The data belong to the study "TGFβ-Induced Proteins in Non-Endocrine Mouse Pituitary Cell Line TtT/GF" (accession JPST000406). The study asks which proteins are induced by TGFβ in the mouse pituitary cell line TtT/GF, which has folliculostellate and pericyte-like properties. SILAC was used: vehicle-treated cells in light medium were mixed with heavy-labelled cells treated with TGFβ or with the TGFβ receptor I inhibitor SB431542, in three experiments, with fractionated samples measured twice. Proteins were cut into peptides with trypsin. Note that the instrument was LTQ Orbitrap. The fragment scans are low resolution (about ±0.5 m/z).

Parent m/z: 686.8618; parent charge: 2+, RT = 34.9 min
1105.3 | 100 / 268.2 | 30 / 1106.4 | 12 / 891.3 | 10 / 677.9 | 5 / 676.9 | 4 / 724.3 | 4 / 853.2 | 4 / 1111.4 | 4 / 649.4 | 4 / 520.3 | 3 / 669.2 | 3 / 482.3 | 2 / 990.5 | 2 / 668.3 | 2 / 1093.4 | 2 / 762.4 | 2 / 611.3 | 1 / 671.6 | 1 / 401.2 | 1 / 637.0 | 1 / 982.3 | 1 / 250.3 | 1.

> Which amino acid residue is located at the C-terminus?
Arginine, R.

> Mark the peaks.
1105.3 (b9); 268.2 (y2); 1106.4 (b9 iso1); 891.3 (b7); 677.9 (precursor-H2O++); 724.3 (y6); 853.2 (y7); 1111.4 (y9); 649.4 (b5); 520.3 (b4); 482.3 (y4); 990.5 (b8); 762.4 (b6)

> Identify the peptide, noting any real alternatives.
VR[Label:13C(6)]EEEIEVDSR[Label:13C(6)], almost certain